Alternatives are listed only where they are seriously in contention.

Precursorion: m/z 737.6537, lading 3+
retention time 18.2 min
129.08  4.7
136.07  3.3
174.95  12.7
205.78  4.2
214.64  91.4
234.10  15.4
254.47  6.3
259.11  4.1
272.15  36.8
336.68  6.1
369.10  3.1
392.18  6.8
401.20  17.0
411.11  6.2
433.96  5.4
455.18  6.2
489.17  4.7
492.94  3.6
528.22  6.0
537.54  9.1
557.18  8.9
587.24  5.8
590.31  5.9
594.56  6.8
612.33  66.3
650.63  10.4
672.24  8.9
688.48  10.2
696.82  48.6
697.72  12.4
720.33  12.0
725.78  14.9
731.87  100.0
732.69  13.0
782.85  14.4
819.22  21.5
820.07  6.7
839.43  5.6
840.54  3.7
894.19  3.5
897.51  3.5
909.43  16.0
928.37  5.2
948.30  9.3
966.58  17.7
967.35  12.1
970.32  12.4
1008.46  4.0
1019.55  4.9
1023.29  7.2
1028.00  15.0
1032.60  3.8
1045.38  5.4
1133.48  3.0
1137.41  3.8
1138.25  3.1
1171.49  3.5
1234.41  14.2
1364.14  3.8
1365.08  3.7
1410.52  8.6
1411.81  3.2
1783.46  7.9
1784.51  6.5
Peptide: NFDNRGDFGNSGEEEDRPR (prob. 99%)
Modifications: none | Error: +0.9 ppm | Intensity explained: 69% | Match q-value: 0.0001 | Neutral mass: 2209.939 Da | Residues whose order the peaks leave open: N1-F2, N4-R5, G6-D7, F8-G9, S11-E13, E15-D16
What each peak is: 174.95 y1; 272.15 y2; 214.64 y3(2+); 672.24 y5; 336.68 y5(2+); 537.54 y9(2+); 594.56 y10(2+); 696.82 y12(2+); 782.85 y14(2+); 612.33 y16(3+); 650.63 y17(3+); 819.22 b7; 1023.29 b9; 1137.41 b10; 1410.52 b13; 1783.46 b16; 411.11 y3-NH3; 1171.49 y10-NH3; 948.30 b8-H2O; 234.10 a2; 401.20 y6(2+) or b7-H2O(2+); 966.58 y17-H2O(2+) or b8; 970.32 b17(2+) or y8-NH3; 731.87 prec-H2O(3+); 820.07 b7 iso1; 1138.25 b10 iso1; 1784.51 b16 iso1

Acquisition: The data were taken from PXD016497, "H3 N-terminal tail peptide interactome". Sample: Xenopus laevis. Experimental condition: material: egg extract; extract: biotinylated H3.3 N-terminal tail peptide pull-down, streptavidin beads. Digestion of the proteins employed trypsin. Instrument = Orbitrap Fusion; fragmentation = HCD. The fragment scans are low resolution (about ±0.5 m/z).